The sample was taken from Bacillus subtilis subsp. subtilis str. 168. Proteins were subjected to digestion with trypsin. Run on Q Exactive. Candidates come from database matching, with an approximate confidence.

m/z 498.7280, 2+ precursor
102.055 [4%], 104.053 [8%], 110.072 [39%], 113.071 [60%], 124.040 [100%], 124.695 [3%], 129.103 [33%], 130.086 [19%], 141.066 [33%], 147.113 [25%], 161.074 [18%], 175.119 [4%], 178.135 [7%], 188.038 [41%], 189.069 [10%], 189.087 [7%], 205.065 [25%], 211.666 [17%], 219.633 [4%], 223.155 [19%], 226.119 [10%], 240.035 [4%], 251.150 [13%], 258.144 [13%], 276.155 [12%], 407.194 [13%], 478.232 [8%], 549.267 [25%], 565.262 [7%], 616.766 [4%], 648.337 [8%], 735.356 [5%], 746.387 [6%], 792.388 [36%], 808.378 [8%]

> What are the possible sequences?
GM(ox)GSVAAMEK (almost certain, 99%)

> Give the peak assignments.
102.055 -> imm. E; 104.053 -> imm. M; 129.103 -> y(1)-H2O; 130.086 -> y(1)-NH3; 141.066 -> b(2)-CH4SO; 147.113 -> y(1); 205.065 -> b(2); 258.144 -> y(2)-H2O; 276.155 -> y(2); 407.194 -> y(3); 478.232 -> y(4); 549.267 -> y(5); 648.337 -> y(6); 792.388 -> y(8)